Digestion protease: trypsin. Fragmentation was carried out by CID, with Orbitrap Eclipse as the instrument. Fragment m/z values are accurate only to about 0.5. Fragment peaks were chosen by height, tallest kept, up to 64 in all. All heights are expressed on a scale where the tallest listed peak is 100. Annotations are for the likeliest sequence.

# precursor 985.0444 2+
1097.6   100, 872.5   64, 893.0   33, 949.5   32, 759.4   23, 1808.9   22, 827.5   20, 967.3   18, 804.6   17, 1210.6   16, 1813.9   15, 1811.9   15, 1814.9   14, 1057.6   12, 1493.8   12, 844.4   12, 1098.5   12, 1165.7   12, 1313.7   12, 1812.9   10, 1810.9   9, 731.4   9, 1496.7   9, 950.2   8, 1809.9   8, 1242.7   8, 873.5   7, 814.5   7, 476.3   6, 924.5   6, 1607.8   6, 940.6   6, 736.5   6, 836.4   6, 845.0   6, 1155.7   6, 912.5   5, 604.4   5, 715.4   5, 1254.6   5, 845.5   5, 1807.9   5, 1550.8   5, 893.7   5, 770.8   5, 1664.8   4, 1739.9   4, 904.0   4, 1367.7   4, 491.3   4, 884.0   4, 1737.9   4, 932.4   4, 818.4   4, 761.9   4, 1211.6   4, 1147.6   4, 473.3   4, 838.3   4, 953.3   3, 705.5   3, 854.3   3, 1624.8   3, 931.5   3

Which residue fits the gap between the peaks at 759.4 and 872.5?
Subtraction gives 113.1, which matches the residue mass of leucine or isoleucine (L/I) (113.1).

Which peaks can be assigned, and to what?
mz,ion
473.3,y4
715.4,y6 +LE
814.5,y7 +V
1097.6,y10 +PGE
1210.6,y11 +L
1493.8,y13 +PW
1550.8,y14 +G
804.6,y15++ +G
476.3,b3 +(+304.21)-GGG
759.4,b5 +PW
872.5,b6 +L
1155.7,b9 +PGE
1254.6,b10 +V
1367.7,b11 +L
1496.7,b12 +E
1624.8,b13 +Q
1737.9,b14 +L
731.4,a5
844.4,a6
873.5,b6 M+1
1098.5,y10 M+1
1211.6,y11 M+1

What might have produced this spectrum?
1) (+304.21)-GGGPWLPGEVLEQLGR (99%)

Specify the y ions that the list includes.
y4, y6, y7, y10, y11, y13, y14 and y15.

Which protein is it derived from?
Putative serine/threonine protein kinase (KY5_3665, A0A291QB31), residues 275 to 290.